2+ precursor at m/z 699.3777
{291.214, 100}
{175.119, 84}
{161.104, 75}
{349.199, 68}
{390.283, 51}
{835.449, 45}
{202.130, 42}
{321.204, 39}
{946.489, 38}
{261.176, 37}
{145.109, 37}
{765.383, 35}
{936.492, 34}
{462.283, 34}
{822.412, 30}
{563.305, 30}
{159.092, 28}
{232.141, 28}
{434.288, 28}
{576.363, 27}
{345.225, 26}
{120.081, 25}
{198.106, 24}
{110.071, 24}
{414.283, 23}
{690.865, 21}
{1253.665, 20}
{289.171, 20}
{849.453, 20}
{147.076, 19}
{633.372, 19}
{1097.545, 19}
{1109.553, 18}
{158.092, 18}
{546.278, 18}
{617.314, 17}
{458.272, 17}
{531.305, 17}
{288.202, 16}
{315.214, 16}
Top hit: [+144.1021]-GFLSSGEWVK[+144.1021], 85%; or another sequence or form, 15%
Formula: C60[13C]6H100N14[15N]2O17
Bond coverage: 7 of 9
Measured neutral mass: 1396.741 Da
Order not fixed by the main ion series: S5-E7
Marked peaks: 120.08 is imm. F, 145.11 is tag ion, 159.09 is imm. W, 202.13 is b1, 291.21 is y1, 321.20 is a2, 349.20 is b2, 390.28 is y2, 434.29 is a3, 462.28 is b3, 531.31 is b4-H2O, 576.36 is y3, 822.41 is b7, 849.45 is y6, 936.49 is y7
Likely also present: [+144.1021]-RFDAMPFTLR (2+), giving 175.12 is y1, 288.20 is y2, 563.31 is b3, 633.37 is y5, 765.38 is b5, 835.45 is y7, 1097.55 is y9

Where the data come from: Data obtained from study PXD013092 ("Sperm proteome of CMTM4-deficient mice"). Sampled organism(s): Mus musculus. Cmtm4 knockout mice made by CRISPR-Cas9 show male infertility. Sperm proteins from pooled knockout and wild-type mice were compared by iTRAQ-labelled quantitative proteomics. Experimental condition: material: sperm; itraq mix: Cmtm4 knockout and wild type. Protease: trypsin. Spectra were acquired on Q Exactive.